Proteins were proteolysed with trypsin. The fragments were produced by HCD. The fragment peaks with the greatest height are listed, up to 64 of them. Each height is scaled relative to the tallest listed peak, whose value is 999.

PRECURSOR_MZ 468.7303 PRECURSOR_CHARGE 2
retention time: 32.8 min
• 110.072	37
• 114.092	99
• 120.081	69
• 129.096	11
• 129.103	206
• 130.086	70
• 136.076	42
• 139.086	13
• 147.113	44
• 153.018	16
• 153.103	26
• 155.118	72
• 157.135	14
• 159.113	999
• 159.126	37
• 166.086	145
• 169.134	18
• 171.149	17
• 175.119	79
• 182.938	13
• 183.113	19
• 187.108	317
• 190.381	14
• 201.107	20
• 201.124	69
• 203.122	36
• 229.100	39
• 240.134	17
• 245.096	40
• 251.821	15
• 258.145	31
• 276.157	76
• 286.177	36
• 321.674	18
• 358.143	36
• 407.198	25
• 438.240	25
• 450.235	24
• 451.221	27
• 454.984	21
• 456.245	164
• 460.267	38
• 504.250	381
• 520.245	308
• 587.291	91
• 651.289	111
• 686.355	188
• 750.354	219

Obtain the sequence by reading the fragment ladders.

With m/z 468.7303 and charge 2+, the precursor has a neutral mass of 935.446 Da.

The y-ion series, read from the C-terminus, with a start of 19.018 (water plus a proton):
y1 147.113: +128.095 = K
y2 276.157: +129.044 = E
y3 407.198: +131.041 = M
y4 504.250: +97.052 = P
y5 651.289: +147.039 = M(+15.99)
y6 750.354: +99.065 = V
Gap from the last y ion to MH+: 186.10 = possibly S + V (order not shown)

Beginning at a proton (1.007), read the b ions from the N-terminus:
b2 187.108: +186.101 = possibly S + V (order not shown)
b3 286.177: +99.069 = V

What the steps support is <gap 186.101>VM[Oxidation]PMEK; they leave the rest open.

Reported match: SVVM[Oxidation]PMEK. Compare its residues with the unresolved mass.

Gap 186.101 -> SV (186.100)
Total: 935.446 Da calculated, 935.446 Da from the precursor.

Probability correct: 0.95
Ion assignments: [(129.103, "y1-H2O"), (130.086, "y1-NH3"), (147.113, "y1"), (159.113, "a2"), (187.108, "b2"), (201.107, "int PM-CO"), (229.100, "int PM"), (245.096, "int M[Oxidation]P"), (258.145, "y2-H2O"), (276.157, "y2"), (286.177, "b3"), (358.143, "int PME"), (407.198, "y3"), (504.250, "y4"), (587.291, "y5-CH4SO"), (651.289, "y5"), (686.355, "y6-CH4SO"), (750.354, "y6")]